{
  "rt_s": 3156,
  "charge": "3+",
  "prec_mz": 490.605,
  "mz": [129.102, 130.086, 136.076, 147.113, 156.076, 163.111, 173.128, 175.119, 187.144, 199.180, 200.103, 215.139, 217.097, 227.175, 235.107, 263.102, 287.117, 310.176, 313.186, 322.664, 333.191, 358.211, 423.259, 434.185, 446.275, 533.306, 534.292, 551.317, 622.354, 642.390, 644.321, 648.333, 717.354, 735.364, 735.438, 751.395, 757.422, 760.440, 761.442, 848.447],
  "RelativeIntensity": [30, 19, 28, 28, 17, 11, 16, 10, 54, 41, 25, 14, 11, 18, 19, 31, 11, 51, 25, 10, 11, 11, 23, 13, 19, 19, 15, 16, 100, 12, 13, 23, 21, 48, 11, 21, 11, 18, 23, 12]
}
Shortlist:
* KGFLSDSIAQIYK | secure, 99%
Explained intensity: 58%
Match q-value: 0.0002
Observed mass: 1468.793 Da
Residues whose order the peaks leave open: K1-F3
Fragment matches: 129.102 is y(1)-H2O | 130.086 is y(1)-NH3 | 136.076 is Y immonium | 147.113 is y(1) | 200.103 is int. AQ | 310.176 is y(2) | 313.186 is int. IAQ | 333.191 is b(3) | 423.259 is y(3) | 446.275 is b(4) | 533.306 is b(5) | 534.292 is y(4)-NH3 | 551.317 is y(4) | 622.354 is y(5) | 648.333 is b(6) | 717.354 is b(7)-H2O | 735.364 is b(7) | 735.438 is y(6) | 848.447 is b(8)

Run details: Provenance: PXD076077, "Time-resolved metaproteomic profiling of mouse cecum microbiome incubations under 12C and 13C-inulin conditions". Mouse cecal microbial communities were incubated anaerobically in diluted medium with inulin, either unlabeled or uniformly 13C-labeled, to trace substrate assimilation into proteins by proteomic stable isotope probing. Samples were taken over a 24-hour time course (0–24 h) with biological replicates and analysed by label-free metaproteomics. enzyme=trypsin. Fragmentation was carried out by HCD, with Orbitrap Fusion as the instrument.